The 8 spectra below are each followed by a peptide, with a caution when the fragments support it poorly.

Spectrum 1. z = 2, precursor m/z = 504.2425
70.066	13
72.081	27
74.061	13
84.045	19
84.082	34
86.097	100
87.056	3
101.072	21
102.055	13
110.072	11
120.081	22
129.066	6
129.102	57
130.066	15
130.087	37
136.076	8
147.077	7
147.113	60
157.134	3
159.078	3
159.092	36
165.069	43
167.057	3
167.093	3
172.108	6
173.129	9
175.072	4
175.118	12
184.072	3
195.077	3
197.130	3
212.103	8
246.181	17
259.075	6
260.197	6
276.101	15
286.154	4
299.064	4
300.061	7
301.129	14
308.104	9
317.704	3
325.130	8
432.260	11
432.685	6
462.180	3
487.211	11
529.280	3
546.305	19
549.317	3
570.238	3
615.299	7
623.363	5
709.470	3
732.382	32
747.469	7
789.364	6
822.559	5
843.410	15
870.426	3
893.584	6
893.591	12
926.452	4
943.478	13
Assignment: M[Oxidation]QWNWVK, probability 0.99
Calculated monoisotopic mass: 1006.4695 Da
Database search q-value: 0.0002
Residues the ladder does not order: M1-Q2
Identified fragments: imm. V at 72.081; imm. Q-NH3 at 84.045; imm. K-NH3 at 84.082; imm. N at 87.056; imm. Q at 101.072; y1-H2O+ at 129.102; y1-NH3+ at 130.087; y1+ at 147.113; imm. W at 159.092; b2-CH4SO+ at 212.103; y2+ at 246.181; b2-NH3+ at 259.075; b2+ at 276.101; y3+ at 432.260; b3+ at 462.180; int WNW at 487.211; y4-NH3+ at 529.280; y4+ at 546.305; y5+ at 732.382; y6-NH3+ at 843.410

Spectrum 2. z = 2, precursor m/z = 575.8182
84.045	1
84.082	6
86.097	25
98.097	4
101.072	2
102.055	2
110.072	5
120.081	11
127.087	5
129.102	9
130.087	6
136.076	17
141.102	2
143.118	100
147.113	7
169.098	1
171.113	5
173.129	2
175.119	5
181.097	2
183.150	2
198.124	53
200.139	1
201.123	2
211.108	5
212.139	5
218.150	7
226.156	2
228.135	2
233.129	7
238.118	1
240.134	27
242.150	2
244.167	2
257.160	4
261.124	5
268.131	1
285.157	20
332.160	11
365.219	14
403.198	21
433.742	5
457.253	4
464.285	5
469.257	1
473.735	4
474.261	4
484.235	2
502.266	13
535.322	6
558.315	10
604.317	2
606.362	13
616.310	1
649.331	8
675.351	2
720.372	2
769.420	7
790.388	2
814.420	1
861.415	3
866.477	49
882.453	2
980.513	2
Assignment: [Carbamidomethyl]-LNPYAAVFAK, probability 0.90
Calculated monoisotopic mass: 1149.6182 Da
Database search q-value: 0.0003
Residues the ladder does not order: none
Identified fragments: imm. K-NH3 at 84.082; imm. L/I at 86.097; imm. F at 120.081; y1-H2O+ at 129.102; y1-NH3+ at 130.087; imm. Y at 136.076; a1+ at 143.118; y1+ at 147.113; b1+ at 171.113; y2-H2O+ at 200.139; y2-NH3+ at 201.123; y2+ at 218.150; int PY-CO at 233.129; int AAV at 242.150; a2+ at 257.160; int PY at 261.124; b2-NH3+ at 268.131; b2+ at 285.157; int PYA at 332.160; y3+ at 365.219; int PYAA at 403.198; y8++ at 433.742; y4+ at 464.285; int PYAAV at 502.266; y5+ at 535.322; y6+ at 606.362; b5+ at 616.310; int PYAAVF at 649.331; y7+ at 769.420; y8+ at 866.477; y9+ at 980.513

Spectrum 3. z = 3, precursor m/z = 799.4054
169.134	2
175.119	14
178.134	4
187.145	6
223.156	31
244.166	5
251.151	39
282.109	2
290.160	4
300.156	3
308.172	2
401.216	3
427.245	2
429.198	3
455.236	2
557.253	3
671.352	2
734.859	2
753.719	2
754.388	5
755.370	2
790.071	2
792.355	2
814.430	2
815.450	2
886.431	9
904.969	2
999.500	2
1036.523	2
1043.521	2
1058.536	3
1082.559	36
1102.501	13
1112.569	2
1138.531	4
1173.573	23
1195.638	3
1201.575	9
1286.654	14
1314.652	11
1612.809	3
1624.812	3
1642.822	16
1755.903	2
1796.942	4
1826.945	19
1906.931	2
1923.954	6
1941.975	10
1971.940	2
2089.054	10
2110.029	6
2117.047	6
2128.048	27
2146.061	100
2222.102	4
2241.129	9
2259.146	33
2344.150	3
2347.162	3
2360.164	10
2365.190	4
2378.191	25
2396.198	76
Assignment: none found

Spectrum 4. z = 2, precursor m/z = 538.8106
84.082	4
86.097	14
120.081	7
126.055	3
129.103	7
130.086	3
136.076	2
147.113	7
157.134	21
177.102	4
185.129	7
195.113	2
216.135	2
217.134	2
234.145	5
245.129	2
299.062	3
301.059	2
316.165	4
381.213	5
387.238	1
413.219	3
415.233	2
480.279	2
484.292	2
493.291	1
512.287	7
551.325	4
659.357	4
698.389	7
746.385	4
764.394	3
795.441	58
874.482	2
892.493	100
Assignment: ALPPFAVFSK, probability 0.99
Calculated monoisotopic mass: 1075.6066 Da
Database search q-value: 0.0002
Residues the ladder does not order: A1-L2
Identified fragments: imm. K-NH3 at 84.082; imm. L/I at 86.097; imm. F at 120.081; y1-H2O+ at 129.103; y1-NH3+ at 130.086; y1+ at 147.113; a2+ at 157.134; b2+ at 185.129; int PP at 195.113; y2-H2O+ at 216.135; int PF-CO at 217.134; y2+ at 234.145; int PF at 245.129; int PFA at 316.165; y3+ at 381.213; int PPFA at 413.219; int PFAV at 415.233; y4+ at 480.279; int PPFAV at 512.287; y5+ at 551.325; int PPFAVF at 659.357; y6+ at 698.389; y7+ at 795.441; y8-H2O+ at 874.482; y8+ at 892.493

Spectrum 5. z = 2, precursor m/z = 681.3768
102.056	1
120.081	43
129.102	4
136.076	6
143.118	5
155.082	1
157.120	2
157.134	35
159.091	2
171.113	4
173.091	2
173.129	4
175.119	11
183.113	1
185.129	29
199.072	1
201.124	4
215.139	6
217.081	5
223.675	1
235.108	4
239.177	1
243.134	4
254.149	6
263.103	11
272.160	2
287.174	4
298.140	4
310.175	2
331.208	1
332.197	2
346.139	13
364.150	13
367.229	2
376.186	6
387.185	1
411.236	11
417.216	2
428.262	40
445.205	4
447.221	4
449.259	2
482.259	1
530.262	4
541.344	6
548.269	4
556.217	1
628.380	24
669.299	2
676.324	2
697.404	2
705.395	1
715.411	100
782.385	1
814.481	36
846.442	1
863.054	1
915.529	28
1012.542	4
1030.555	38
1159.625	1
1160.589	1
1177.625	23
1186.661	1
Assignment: ALFDTVSSLPGVR, probability 0.99
Calculated monoisotopic mass: 1360.7351 Da
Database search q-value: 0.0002
Residues the ladder does not order: A1-L2, G11-V12
Identified fragments: imm. F at 120.081; int PG at 155.082; a2+ at 157.134; int TV-CO at 173.129; y1+ at 175.119; int TV-H2O at 183.113; b2+ at 185.129; int DT-H2O at 199.072; int TV at 201.124; int DT at 217.081; int FD-CO at 235.108; int PGV at 254.149; int FD at 263.103; y3+ at 331.208; b3+ at 332.197; int FDT-H2O at 346.139; int FDT at 364.150; int LFD at 376.186; y4-NH3+ at 411.236; y4+ at 428.262; b4+ at 447.221; y9-H2O++ at 449.259; b5-H2O+ at 530.262; y5+ at 541.344; b5+ at 548.269; y6+ at 628.380; y7-H2O+ at 697.404; y7+ at 715.411; y8+ at 814.481; y9+ at 915.529; y10-H2O+ at 1012.542; y10+ at 1030.555; y11-NH3+ at 1160.589; y11+ at 1177.625

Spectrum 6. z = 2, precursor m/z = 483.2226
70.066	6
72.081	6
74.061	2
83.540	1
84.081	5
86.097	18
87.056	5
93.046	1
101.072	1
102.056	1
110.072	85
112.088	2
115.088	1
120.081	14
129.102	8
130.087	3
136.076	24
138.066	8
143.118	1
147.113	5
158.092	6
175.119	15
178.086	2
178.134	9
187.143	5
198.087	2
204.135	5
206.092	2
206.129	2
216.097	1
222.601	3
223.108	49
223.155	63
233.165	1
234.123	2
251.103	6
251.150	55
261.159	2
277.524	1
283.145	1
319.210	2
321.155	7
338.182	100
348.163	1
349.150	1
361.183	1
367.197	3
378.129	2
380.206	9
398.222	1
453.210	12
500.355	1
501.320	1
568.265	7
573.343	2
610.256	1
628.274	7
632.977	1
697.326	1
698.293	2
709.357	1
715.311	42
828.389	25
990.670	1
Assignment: HLFDDYR, probability 0.90
Calculated monoisotopic mass: 964.4403 Da
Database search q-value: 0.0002
Residues the ladder does not order: none
Identified fragments: imm. L/I at 86.097; imm. H at 110.072; imm. R-NH3 at 112.088; imm. F at 120.081; imm. Y at 136.076; y1-NH3+ at 158.092; y1+ at 175.119; a2+ at 223.155; int LF-CO at 233.165; b2+ at 251.150; int LF at 261.159; y2-NH3+ at 321.155; y2+ at 338.182; y5-H2O++ at 349.150; int FDD at 378.129; b3-H2O+ at 380.206; b3+ at 398.222; y3+ at 453.210; b5+ at 628.274; y5+ at 715.311; y6+ at 828.389

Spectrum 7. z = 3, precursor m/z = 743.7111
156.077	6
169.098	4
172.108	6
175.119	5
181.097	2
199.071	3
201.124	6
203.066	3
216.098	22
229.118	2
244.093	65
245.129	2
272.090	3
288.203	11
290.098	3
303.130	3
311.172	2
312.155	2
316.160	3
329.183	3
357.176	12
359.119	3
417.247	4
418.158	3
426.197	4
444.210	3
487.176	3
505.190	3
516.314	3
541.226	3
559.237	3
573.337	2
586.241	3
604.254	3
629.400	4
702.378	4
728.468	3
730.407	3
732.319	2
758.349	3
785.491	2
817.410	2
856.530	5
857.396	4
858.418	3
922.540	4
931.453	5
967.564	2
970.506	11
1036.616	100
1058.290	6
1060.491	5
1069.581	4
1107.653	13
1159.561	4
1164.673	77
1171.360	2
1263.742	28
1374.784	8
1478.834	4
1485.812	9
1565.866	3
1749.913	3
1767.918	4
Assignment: M[Oxidation]VRPEEVLVVENDEGEIVR via the M+1 peak, probability 0.90
Calculated monoisotopic mass: 2227.1154 Da
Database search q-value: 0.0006
Residues the ladder does not order: M1-E6, V7-L8, E16-V18
Identified fragments: y1+ at 175.119; y4+ at 516.314; y5+ at 573.337; y6+ at 702.378; b6+ at 758.349; y7+ at 817.410; y8+ at 931.453; b8+ at 970.506; y9+ at 1060.491; b9+ at 1069.581; y10+ at 1159.561

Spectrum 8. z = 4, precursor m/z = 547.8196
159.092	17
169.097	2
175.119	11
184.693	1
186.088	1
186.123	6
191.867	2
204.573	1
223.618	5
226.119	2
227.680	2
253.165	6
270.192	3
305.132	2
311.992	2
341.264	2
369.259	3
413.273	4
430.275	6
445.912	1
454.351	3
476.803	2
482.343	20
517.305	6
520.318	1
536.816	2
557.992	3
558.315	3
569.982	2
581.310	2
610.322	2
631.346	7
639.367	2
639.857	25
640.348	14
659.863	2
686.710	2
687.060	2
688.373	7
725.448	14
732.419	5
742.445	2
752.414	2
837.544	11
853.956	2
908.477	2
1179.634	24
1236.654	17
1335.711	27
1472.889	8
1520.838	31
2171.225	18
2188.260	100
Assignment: IRVIWGK[Carbamidomethyl]VTRPHGNSGVVR, probability 0.40; IRVIWGKVTRPH[Carbamidomethyl]GNSGVVR, probability 0.30
Identified fragments for the first candidate: imm. W at 159.092; y1+ at 175.119; b2-NH3+ at 253.165; b2+ at 270.192; a3+ at 341.264; b3+ at 369.259; y4+ at 430.275; a4+ at 454.351; b4+ at 482.343; y5+ at 517.305; b14+++ at 557.992; y11-H2O++ at 581.310; y6+ at 631.346; y12++ at 639.857; y7+ at 688.373; b6+ at 725.448; y13++ at 732.419; b12-NH3++ at 742.445; y14-NH3++ at 752.414; y15++ at 853.956; y11+ at 1179.634; y14+ at 1520.838; precursor+ at 2188.260

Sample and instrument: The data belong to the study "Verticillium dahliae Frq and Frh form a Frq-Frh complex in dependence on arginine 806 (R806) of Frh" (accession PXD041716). The sample was sourced from Verticillium dahliae JR2. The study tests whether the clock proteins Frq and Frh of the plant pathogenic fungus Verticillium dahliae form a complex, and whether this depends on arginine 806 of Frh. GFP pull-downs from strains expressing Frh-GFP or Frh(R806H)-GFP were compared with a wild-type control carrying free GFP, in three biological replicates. The protein sample was treated with trypsin for digestion. Measured on Q Exactive HF. Multiply charged fragments may be listed at their singly charged m/z, since the data were charge-deconvoluted.